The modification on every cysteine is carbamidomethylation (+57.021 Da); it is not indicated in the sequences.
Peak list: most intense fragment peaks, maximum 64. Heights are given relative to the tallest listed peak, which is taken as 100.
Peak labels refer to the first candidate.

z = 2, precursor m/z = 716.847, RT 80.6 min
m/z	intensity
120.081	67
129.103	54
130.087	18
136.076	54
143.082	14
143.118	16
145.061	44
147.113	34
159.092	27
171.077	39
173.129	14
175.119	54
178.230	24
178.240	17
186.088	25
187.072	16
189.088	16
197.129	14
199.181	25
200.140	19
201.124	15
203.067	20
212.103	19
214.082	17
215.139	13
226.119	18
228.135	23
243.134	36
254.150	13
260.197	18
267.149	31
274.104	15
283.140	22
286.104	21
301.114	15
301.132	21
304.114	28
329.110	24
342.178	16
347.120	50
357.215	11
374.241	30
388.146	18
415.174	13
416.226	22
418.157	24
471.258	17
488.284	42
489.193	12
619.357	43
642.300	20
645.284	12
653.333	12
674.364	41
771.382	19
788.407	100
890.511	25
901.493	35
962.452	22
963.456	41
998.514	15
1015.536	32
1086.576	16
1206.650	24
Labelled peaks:
129.103 y1-H2O
130.087 y1-NH3
145.061 b1
147.113 y1
159.092 W immonium
214.082 b2-H2O
260.197 y2
274.104 SDA internal
301.114 DAN internal
329.110 b3-H2O
342.178 NIN internal
347.120 b3
357.215 y3-NH3
374.241 y3
388.146 SDAN internal
415.174 NWN internal
418.157 b4
471.258 y4-NH3
488.284 y4
645.284 b6
674.364 y5
771.382 y6-NH3
788.407 y6
901.493 y7
998.514 y8-NH3
1015.536 y8
1086.576 y9
Match: (+43.01)-TSDANINWNNLK
Assignment confidence: 0.85
PTMs: carbamylation on the N-terminus | Species: Bos taurus | Measured neutral mass: 1431.679 Da

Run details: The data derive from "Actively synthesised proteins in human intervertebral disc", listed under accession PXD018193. Organism(s): Homo sapiens. The sample: material: nucleus pulposus; treatment: ex vivo explant culture with heavy arginine and lysine in hypoxia (1% oxygen); time: 7 days; medium: arginine- and lysine-free alpha-MEM with 10% dialysed FBS, Arg6 and Lys4. Protease: trypsin. Instrument = Orbitrap Fusion Lumos; fragmentation = HCD.